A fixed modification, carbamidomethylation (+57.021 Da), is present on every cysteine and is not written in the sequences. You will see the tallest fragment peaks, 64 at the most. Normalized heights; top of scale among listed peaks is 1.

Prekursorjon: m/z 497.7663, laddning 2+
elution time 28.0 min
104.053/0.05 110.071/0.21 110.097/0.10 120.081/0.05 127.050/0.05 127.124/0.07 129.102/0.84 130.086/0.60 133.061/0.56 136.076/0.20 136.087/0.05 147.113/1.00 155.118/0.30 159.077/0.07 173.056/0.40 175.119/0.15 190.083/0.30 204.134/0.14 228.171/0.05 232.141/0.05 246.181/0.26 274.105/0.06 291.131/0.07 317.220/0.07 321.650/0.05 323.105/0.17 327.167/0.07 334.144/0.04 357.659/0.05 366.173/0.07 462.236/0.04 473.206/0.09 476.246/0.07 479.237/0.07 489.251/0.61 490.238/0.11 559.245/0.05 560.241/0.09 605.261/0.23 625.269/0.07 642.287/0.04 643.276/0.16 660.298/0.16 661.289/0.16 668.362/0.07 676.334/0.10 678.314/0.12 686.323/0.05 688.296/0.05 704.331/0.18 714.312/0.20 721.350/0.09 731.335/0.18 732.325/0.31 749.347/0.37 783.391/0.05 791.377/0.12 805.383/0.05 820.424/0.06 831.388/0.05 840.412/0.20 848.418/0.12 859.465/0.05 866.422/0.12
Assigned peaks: 127.124 = a1, 129.102 = y1-H2O, 130.086 = y1-NH3, 136.076 = imm. Y, 147.113 = y1, 155.118 = b1, 173.056 = internal-GD, 228.171 = y2-H2O, 246.181 = y2, 317.220 = y3, 327.167 = b3, 366.173 = b7-H2O(2+), 462.236 = a4, 473.206 = b4-NH3, 489.251 = parent-NH3(2+), 490.238 = b4, 559.245 = b5-H2O, 560.241 = b5-NH3, 660.298 = b6-H2O, 661.289 = b6-NH3, 668.362 = y6, 678.314 = b6, 721.350 = a7, 731.335 = b7-H2O, 732.325 = b7-NH3, 749.347 = b7, 783.391 = y7, 820.424 = a8, 831.388 = b8-NH3, 840.412 = y8, 848.418 = b8
Likeliest peptide: [+26.0157]-KGDYSTAVK (prob. 90%)
Mods: an acetaldehyde adduct on the N-terminus
Theoretical neutral mass: 993.5131 Da
Bonds covered: 7 of 8
Neutral mass: 993.518 Da

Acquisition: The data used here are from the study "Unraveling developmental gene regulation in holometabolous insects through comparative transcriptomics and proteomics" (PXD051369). This sample is of Bombyx mori origin. Experimental condition: material: whole animal; time: egg, freshly laid (white); stage: egg. Protease used: trypsin. Acquisition: HCD on Orbitrap Exploris 480.